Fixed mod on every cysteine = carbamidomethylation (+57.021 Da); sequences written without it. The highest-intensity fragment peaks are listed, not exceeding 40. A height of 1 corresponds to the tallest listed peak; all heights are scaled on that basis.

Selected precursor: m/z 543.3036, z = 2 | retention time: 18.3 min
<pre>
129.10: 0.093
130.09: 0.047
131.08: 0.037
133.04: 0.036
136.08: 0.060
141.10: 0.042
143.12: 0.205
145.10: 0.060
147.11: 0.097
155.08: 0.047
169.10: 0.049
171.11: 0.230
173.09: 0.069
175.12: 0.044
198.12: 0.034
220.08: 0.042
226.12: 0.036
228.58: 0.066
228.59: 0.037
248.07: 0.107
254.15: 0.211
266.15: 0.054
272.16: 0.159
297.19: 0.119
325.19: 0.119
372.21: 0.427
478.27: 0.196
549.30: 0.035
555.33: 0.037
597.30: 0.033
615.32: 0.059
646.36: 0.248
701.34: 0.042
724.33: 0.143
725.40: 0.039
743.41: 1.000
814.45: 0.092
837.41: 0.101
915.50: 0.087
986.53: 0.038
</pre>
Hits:
* VATAPPAPAYK, firm
Theoretical neutral mass: 1084.5917 Da | Precursor error: +0.9 ppm | Intensity explained: 79% | Stretches of unproven order: P8-Y10
Interpreted peaks: 147.11: y1, 478.27: y4, 549.30: y5, 646.36: y6, 743.41: y7, 372.21: y7(2+), 814.45: y8, 915.50: y9, 986.53: y10, 171.11: b2, 272.16: b3, 129.10: y1-18, 130.09: y1-17, 254.15: b3-18, 325.19: b4-18, 143.12: a2, 141.10: int. AP-28, 145.10: int. AT-28, 155.08: int. AT-18, 169.10: int. AP, 173.09: int. AT, 266.15: int. APP, 597.30: int. PPAPAY, 136.08: immonium Y

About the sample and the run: The origin of the sample is Homo sapiens. Recorded for this sample: material: stress granule immunoprecipitate; genotype: FUS P525L; treatment: anti-GFP pull-down (GFP-G3BP1); stress: sodium arsenite 0.5 mM. For digestion, trypsin was used. Mass spectrometer: Orbitrap Exploris 480. Fragmentation method: HCD.